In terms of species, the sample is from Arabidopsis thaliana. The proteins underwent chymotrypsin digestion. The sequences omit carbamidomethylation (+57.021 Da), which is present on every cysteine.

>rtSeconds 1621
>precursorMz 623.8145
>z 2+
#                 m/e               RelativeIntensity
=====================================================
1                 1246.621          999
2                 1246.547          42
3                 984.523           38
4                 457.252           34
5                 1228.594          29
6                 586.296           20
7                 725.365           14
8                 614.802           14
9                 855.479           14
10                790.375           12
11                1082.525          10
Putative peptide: FDELREPNAR - good, 90%
Formula: C53H83N17O18
Calculated mass: 1245.6102 Da
Mass error: +3.4 ppm
Matched intensity: 94%
Bond coverage: 4 of 9
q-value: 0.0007
Specificity: one end was not made by the enzyme
Residues the ladder does not order: F1-D2, L4-R5, P7-R10
Peaks accounted for:
457.25 → y4
586.30 → y5
855.48 → y7
984.52 → y8
790.38 → b6
725.37 → y6-NH3
1082.53 → y9-NH3
614.80 → precursor-H2O^2
1246.62 → precursor